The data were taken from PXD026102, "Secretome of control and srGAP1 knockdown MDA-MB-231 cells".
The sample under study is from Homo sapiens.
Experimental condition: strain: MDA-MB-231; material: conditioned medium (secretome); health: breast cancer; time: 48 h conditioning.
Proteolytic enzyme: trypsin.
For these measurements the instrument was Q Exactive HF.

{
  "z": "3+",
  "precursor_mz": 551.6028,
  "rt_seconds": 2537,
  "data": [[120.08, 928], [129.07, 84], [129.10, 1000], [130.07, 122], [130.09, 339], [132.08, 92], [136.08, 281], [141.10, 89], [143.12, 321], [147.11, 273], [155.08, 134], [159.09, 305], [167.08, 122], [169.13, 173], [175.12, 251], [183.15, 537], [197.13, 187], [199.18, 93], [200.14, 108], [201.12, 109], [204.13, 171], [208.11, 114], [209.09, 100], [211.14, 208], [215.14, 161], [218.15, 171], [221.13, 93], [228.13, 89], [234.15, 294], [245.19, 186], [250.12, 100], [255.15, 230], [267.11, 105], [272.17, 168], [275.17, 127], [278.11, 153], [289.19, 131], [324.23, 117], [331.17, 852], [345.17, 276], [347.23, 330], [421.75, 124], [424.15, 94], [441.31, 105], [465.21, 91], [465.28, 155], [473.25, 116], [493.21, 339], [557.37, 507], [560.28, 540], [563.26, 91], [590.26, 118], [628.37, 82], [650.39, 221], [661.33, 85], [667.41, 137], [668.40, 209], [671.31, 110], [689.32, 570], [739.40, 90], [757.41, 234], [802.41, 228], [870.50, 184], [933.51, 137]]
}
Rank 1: C[Carbamidomethyl]KPGFFNLESSNPR [0.90]
Chemical formula: C72H109N21O22S
Matched intensity: 25%
Bonds covered: 6 of 13
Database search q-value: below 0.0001
From protein: Laminin subunit gamma-1 (LAMC1, P11047)
Location: 477-490
Protein's organism: Homo sapiens
Residues whose order the peaks leave open: C1-N7, S11-N12
Peak labels:
* 120.08 = Imm-F
* 175.12 = y1
* 255.15 = y2-NH3
* 272.17 = y2
* 345.17 = y6^2
* 473.25 = y4
* 560.28 = y5
* 563.26 = int(PGFFN)
* 671.31 = y6-H2O
* 689.32 = y6
* 802.41 = y7
Probable co-eluting peptide: KKELEEIVQPIISK/3 at m/z 552.00, with y1 147.11, y2 234.15, y3 347.23, y5 557.37, b5 628.37, b6 757.41, b7 870.50